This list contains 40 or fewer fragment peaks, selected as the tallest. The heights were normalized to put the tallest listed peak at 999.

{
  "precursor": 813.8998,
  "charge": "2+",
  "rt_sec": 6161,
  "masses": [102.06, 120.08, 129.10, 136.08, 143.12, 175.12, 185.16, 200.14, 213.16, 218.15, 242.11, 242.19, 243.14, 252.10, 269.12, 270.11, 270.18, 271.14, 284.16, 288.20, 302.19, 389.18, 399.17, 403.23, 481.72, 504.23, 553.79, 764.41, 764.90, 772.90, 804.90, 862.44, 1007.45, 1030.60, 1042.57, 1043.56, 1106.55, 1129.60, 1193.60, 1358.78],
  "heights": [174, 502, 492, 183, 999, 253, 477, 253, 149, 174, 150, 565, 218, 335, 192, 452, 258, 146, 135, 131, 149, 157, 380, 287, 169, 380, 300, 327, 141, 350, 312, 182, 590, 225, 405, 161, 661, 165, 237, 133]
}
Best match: (cam)-QTFSPFGQIM(ox)EIR (35%)
Fragment ions:
102.06: E immonium
120.08: F immonium
175.12: y1
269.12: b2-H2O
270.11: b2-NH3
288.20: y2
389.18: int QIM(ox)
553.79: y9(2+)
804.90: prec-H2O(2+)
862.44: y7
1042.57: y9-CH4SO
1106.55: y9
1129.60: y10-CH4SO
1193.60: y10

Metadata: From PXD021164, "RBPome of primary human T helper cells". Organism of origin: Homo sapiens. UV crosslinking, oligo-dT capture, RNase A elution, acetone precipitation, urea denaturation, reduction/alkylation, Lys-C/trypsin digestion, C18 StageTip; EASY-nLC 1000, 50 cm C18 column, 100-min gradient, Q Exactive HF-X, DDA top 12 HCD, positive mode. Sample conditions: material: CD4+ T helper cells (TH0 culture); treatment: UV crosslinking; extract: oligo-dT RNA interactome capture eluate, RNase treated. Peptides were produced with trypsin as the protease. The method of fragmentation was HCD.